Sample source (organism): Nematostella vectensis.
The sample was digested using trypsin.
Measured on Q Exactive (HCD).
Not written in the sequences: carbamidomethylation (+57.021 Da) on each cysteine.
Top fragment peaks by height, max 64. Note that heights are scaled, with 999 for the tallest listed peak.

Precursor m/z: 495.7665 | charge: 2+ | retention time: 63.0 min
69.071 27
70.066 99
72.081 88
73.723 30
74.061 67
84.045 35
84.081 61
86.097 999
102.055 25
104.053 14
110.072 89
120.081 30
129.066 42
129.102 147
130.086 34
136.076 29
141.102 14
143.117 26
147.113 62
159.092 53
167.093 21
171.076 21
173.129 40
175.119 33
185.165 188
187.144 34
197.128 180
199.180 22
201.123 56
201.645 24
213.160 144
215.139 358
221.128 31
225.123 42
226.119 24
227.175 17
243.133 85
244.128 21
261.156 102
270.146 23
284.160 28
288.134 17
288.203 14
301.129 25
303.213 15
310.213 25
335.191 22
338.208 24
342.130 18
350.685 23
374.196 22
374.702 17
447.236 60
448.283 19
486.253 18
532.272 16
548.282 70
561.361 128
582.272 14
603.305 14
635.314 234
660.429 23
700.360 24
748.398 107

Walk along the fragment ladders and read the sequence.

Taking the precursor at m/z 495.7665 with its charge of 2+, we get a neutral mass of 989.518 Da.

Starting from water plus a proton (19.018), the y series reads from the C-terminus:
y1 147.113: +128.095 = K
y2 261.156: +114.043 = N
y3 447.236: +186.080 = W
y4 548.282: +101.046 = T
y5 635.314: +87.032 = S
y6 748.398: +113.084 = L/I
The whole peptide (MH+) lies 242.13 above the last y ion, matching a gap that could be E + L/I, or K + N

Reading, N- to C-terminus: [242.13 Da]LSTWNK (unresolved stretches are given as masses). Mass does not tell L from I, so L stands for either.

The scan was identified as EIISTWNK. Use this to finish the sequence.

The gap of 242.13 is EI, calculated 242.127.
Its calculated mass is 989.518 Da, and the precursor gives 989.518.

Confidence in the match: very strong, 99%
What each peak is: imm(T) = 74.06, imm(E-H2O) = 84.05, imm(K-NH3) = 84.08, imm(L/I) = 86.10, a1 = 102.06, y1-H2O = 129.10, y1-NH3 = 130.09, y1 = 147.11, imm(W) = 159.09, IS-CO internal = 173.13, II-CO internal = 199.18, IS internal = 201.12, a2 = 215.14, b2-H2O = 225.12, II internal = 227.18, b2 = 243.13, y2-NH3 = 244.13, y2 = 261.16, TW internal = 288.13, WN internal = 301.13, b3-H2O = 338.21, y6 2+ = 374.70, y3 = 447.24, y4 = 548.28, y5 = 635.31, y6 = 748.40